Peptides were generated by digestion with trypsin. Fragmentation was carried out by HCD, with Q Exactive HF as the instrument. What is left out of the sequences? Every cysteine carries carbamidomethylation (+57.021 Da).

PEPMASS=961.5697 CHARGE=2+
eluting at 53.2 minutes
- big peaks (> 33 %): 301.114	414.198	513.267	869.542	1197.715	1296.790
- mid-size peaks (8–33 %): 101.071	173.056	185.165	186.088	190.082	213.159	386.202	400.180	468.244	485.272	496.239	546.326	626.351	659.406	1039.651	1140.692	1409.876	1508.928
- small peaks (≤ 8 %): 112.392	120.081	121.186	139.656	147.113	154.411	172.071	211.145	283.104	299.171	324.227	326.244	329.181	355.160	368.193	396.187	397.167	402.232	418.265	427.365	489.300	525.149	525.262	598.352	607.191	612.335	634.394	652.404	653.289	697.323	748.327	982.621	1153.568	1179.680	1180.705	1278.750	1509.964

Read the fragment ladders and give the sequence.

Given a precursor m/z of 961.5697 and a charge of 2+, the neutral mass equals 1921.125 Da.

y series, read from the C-terminus, starting from water plus a proton (19.018):
y1 147.113: +128.095 = K
y(n) 418.265: +271.152 = a gap (residues unknown)
y(n) 489.300: +71.035 = A
y(n) 546.326: +57.026 = G
y(n) 659.406: +113.080 = L/I
y(n) 869.542: +210.136 = possibly L/I + P (order not shown)
y(n) 982.621: +113.079 = L/I
y(n) 1039.651: +57.030 = G
y(n) 1140.692: +101.041 = T
y(n) 1197.715: +57.023 = G
y(n) 1296.790: +99.075 = V
y(n) 1409.876: +113.086 = L/I
y(n) 1508.928: +99.052 = V
Interval from the last y ion to the full peptide (MH+): 413.20 = a gap (residues unknown)

Reading the b ions from the N-terminus, with a proton (1.007) as the start:
b2 173.056: +172.049 = possibly D + G (order not shown)
b3 301.114: +128.058 = Q
b4 414.198: +113.084 = L/I
b5 513.267: +99.069 = V
b6 626.351: +113.084 = L/I

These steps get as far as [gap 172.049]QLVLVGTGL[gap 210.136]LGA[gap 271.152]K, leaving the gaps open. Leu and Ile weigh the same, so both are written L.

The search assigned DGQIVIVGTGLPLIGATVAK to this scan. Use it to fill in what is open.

172.049 = DG (calculated 172.048)
210.136 = PL (calculated 210.137)
271.152 = TVA (calculated 271.153)
The peptide's calculated mass is 1921.125 Da.

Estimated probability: 99%
Ion assignments: imm Q 101.071, y1 147.113, b2 173.056, IV-CO internal 185.165, GQ internal 186.088, LP internal 211.145, IV internal 213.159, b3-H2O 283.104, GQI internal 299.171, b3 301.114, LPL internal 324.227, IVI internal 326.244, GTGL internal 329.181, a4 386.202, b4-H2O 396.187, b4-NH3 397.167, b4 414.198, y4 418.265, a5 485.272, y5 489.300, b5-NH3 496.239, b5 513.267, y6 546.326, a6 598.352, b6 626.351, y7 659.406, y9 869.542, y10 982.621, y11 1039.651, y12 1140.692, y13-NH3 1180.705, y13 1197.715, y14 1296.790, y15 1409.876, y16 1508.928